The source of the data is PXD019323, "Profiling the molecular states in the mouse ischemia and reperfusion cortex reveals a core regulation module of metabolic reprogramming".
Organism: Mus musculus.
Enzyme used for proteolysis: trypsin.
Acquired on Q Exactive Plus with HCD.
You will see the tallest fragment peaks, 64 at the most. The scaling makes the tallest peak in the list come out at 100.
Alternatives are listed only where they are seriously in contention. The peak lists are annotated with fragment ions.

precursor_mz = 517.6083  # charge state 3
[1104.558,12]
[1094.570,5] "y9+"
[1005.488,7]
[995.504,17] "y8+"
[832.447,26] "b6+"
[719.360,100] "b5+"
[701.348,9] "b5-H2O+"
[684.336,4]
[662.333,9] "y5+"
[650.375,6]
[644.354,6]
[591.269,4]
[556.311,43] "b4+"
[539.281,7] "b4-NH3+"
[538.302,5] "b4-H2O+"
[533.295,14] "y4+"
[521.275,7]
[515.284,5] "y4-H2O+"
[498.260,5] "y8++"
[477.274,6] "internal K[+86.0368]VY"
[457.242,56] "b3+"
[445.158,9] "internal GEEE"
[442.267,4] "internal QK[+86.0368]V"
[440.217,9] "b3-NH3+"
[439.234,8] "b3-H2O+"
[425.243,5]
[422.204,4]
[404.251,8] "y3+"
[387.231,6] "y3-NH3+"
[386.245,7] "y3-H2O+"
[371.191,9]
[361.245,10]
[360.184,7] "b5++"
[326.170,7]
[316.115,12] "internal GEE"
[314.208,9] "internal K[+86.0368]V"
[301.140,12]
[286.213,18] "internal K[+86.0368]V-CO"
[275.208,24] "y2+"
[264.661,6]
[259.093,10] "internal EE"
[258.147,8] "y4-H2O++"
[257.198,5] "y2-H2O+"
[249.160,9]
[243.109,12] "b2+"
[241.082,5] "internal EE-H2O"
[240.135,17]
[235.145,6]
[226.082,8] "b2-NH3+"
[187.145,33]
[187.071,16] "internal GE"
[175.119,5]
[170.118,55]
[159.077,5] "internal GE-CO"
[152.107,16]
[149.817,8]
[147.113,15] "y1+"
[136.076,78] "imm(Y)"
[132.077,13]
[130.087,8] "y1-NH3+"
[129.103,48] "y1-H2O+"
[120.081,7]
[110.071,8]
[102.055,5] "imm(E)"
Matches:
1) NQK[+86.0368]VYIGEEEKK	strong
Mass error: +2.8 ppm
Intensity explained: 70%
Cleavages seen: 10 of 11
From protein: Phosphatidylinositol 5-phosphate 4-kinase type-2 gamma (Pip4k2c, Q91XU3)
Taxon: Mus musculus
Measured neutral mass: 1549.803 Da